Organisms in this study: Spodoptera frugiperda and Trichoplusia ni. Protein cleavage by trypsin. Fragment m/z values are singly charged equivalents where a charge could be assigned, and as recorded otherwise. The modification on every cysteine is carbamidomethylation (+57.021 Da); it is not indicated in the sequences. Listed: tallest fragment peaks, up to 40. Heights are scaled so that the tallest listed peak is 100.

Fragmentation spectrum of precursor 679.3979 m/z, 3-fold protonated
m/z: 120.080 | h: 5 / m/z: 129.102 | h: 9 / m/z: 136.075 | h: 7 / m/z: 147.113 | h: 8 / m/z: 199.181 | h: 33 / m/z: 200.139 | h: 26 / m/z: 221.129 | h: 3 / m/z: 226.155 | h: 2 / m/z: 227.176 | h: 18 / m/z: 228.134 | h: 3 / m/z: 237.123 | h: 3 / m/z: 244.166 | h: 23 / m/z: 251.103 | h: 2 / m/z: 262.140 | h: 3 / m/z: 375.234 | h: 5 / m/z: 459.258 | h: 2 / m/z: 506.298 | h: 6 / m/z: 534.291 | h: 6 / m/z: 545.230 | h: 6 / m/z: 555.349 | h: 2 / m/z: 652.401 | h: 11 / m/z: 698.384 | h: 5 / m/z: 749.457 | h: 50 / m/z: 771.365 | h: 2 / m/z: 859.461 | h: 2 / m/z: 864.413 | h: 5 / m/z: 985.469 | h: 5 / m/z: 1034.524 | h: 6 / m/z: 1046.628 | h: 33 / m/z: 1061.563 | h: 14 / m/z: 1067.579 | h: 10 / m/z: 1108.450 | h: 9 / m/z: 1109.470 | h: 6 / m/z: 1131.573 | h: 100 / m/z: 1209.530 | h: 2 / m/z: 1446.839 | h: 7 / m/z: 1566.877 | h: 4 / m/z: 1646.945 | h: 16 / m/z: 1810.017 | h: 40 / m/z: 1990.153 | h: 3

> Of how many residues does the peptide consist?
Length: 19 residues.

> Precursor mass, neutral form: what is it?
The value is 2035.172 Da, the product of (m/z − 1.00728) and 3.

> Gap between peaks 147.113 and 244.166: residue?
The gap equals 97.053 and corresponds to proline (P), which has a residue mass of 97.053.

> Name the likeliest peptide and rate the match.
IIYSISGQKPTVPPPTLPK
Confidence: 99%
Alternative assignments: none in contention

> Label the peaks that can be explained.
  129.10 y1-H2O
  136.08 imm Y
  147.11 y1
  199.18 a2
  226.16 y2-H2O
  227.18 b2
  244.17 y2
  251.10 internal YS
  375.23 y7²⁺
  459.26 b4-H2O
  506.30 internal PPPTL
  555.35 y5
  652.40 y6
  749.46 y7
  1046.63 y10
  1446.84 y14
  1646.95 y16
  1810.02 y17

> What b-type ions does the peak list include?
b2.

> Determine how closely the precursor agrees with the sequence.
Using the theoretical m/z of 679.3979, one obtains an error of +0.1 ppm.

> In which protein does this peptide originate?
OPA3-like protein CG13603 (LOC113504761, A0A7E5WS58, Trichoplusia ni), residues 147 to 165.